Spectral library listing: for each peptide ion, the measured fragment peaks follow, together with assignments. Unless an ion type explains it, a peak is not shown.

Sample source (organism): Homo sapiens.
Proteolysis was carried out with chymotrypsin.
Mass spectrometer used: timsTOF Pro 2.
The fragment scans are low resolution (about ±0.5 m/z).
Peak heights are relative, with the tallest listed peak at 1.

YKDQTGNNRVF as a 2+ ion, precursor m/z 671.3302
MZ:1050.49 | height:1.00 | label:y9+
MZ:589.82 | height:0.70 | label:y10++
MZ:1051.48 | height:0.34 | label:y9+ iso1
MZ:706.38 | height:0.32 | label:y6+
MZ:807.42 | height:0.30 | label:y7+ or b7+
MZ:935.46 | height:0.28 | label:y8+
MZ:662.39 | height:0.26 | label:precursor-H2O++
MZ:936.47 | height:0.18 | label:y8+ iso1
MZ:535.28 | height:0.14 | label:b4+ or y4+
MZ:649.39 | height:0.12 | label:y5+
MZ:636.32 | height:0.11 | label:b5+
MZ:407.22 | height:0.10 | label:b3+
MZ:265.19 | height:0.09 | label:y2+
Probability: 99%